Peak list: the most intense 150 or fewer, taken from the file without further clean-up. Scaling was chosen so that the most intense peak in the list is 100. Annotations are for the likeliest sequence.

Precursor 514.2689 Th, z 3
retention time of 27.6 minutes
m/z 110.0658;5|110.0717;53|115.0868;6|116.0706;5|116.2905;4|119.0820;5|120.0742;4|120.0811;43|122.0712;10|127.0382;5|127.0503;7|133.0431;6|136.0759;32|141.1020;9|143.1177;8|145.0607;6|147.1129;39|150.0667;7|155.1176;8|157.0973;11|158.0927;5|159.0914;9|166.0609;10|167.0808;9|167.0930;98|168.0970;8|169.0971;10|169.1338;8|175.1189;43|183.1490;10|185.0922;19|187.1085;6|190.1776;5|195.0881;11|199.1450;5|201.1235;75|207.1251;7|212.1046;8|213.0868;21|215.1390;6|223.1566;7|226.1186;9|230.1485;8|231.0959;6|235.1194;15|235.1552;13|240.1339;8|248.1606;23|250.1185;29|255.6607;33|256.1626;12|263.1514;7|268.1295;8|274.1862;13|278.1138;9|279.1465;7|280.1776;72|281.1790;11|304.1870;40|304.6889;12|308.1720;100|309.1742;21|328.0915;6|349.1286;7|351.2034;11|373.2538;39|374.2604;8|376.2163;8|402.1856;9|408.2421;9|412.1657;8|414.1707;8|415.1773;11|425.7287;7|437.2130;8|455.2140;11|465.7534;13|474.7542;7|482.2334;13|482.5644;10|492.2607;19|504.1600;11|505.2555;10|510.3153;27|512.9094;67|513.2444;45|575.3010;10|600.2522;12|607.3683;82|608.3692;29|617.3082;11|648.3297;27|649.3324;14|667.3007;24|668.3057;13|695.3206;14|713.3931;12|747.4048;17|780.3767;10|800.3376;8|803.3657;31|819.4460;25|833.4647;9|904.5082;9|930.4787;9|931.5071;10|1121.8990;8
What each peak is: imm H at 110.0717, internal-PS-CO at 157.0973, y1-NH3 at 158.0927, internal-PS-H2O at 167.0808, a1 at 167.0930, a1 isotope at 168.0970, y1 at 175.1189, internal-PS at 185.0922, b1 at 195.0881, internal-VV at 199.1450, internal-PH-CO at 207.1251, internal-PD at 213.0868, internal-TE at 231.0959, internal-PH at 235.1194, y4++ at 255.6607, y4++ isotope at 256.1626, y2 at 274.1862, a2 at 280.1776, a2 isotope at 281.1790, y5++ at 304.1870, y5++ isotope at 304.6889, b2 at 308.1720, b2 isotope at 309.1742, y3 at 373.2538, y3 isotope at 374.2604, y8++ at 474.7542, b4 at 492.2607, y4 at 510.3153, b5-H2O at 575.3010, y5 at 607.3683, y5 isotope at 608.3692, y11++ at 617.3082, y7 at 819.4460, y8-H2O at 930.4787
Peptide: (+57.02)-HLPSTEPDPHVVR
Match probability: 0.65
Close rivals: H(+57.02)LPSTEPDPHVVR - 0.25
Same sequence; the site is what is uncertain.
Source protein: Heterogeneous nuclear ribonucleoprotein U-like protein 1 (Hnrnpul1, Q8VDM6)
Position in protein: 272-284
Organism: Mus musculus
Precursor neutral mass: 1539.785 Da

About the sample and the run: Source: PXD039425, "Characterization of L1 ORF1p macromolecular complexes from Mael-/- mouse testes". The analysed material came from Mus musculus. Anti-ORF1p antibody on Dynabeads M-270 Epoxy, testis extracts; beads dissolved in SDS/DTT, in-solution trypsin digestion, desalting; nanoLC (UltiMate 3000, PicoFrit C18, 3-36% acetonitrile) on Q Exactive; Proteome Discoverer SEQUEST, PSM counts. Sample conditions: strain: C57BL/6; material: testis extract; genotype: Mael knockout; time: 3 months of age; treatment: anti-ORF1p immunoprecipitation; extract: 300 mM KCl wash; rnase treatment: none. The protease used was trypsin. How were the spectra acquired? On Q Exactive, using HCD.